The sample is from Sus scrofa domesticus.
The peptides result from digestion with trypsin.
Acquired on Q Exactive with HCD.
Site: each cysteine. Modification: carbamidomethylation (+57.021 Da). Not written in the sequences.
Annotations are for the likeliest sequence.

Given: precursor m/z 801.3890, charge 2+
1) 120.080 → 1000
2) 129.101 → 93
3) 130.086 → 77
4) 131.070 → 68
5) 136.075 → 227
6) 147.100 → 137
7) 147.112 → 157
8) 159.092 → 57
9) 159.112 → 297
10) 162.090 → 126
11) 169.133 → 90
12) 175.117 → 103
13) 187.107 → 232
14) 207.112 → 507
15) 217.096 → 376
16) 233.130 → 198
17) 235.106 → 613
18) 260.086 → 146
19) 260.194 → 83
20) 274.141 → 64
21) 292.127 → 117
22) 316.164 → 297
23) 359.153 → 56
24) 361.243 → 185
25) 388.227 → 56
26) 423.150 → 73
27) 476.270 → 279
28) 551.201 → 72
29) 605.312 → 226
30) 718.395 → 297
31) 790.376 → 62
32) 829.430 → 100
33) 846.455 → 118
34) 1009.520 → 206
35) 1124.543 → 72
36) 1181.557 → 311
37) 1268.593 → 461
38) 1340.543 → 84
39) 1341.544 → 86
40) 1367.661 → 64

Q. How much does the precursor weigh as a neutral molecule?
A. 1600.763 Da [(m/z − 1.00728) × 2].

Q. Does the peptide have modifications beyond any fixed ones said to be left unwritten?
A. No, none to report.

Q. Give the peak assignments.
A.
y_1 +K 147.112
y_2 +L 260.194
y_3 +T 361.243
y_4 +D 476.270
y_5 +E 605.312
y_6 +L 718.395
y_7 +Q 846.455
y_8 +Y 1009.520
y_9 +D 1124.543
y_10 +G 1181.557
y_11 +S 1268.593
y_12 +V 1367.661
b_2 +FS 235.106
y_1-H2O 129.101
y_1-NH3 130.086
y_7-NH3 829.430
b_2-H2O 217.096
b_3-H2O 316.164
a_2 207.112
internal-SV-CO 159.112
internal-SV 187.107
internal-SGD 260.086
internal-YQ 292.127
internal-VSGD 359.153
internal-SGDY 423.150
immonium F 120.080
immonium Y 136.075

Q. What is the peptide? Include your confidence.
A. FSVSGDYQLEDTLK - 99%

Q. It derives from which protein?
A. Serpin domain-containing protein (A0A4X1SG20), residues 319 to 332; it is shared, with other genes numbering 3.

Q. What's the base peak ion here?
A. The signal at m/z 120.080 is annotated immonium F: the immonium ion of phenylalanine.